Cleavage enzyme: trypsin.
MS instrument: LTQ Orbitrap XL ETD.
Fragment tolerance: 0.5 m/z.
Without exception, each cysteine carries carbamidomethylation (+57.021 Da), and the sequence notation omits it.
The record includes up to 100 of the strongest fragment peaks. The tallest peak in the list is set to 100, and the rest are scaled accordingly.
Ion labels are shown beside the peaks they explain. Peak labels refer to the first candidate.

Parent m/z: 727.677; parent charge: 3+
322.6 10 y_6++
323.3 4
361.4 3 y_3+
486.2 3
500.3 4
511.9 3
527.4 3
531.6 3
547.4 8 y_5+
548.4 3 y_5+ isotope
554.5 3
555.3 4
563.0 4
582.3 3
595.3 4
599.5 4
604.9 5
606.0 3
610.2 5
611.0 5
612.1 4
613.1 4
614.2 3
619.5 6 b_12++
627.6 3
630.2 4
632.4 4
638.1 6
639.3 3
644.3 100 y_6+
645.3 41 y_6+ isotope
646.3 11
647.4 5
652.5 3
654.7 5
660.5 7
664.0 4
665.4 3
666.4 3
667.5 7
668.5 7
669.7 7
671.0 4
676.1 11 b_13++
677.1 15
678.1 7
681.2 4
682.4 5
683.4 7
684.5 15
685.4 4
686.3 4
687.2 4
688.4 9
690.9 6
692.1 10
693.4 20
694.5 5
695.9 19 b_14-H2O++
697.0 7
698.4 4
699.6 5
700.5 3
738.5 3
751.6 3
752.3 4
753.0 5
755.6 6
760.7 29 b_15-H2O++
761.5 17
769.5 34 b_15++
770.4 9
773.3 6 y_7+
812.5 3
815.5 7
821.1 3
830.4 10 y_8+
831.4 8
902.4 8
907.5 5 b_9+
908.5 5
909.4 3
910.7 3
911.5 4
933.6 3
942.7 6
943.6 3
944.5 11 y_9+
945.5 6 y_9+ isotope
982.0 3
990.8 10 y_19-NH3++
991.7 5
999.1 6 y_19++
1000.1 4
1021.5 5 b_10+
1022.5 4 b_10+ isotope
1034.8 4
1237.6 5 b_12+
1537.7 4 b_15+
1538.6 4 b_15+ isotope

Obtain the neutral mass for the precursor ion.
2180.009 Da, the result of (m/z minus 1.00728) times 3.

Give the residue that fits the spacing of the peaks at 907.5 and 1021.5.
The interval measures 114.0 and matches asparagine (N), residue mass 114.0.

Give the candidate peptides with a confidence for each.
IALENAHSANSENGEPGESVR - high

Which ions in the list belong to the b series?
b9, b10, b12, b13 and b15.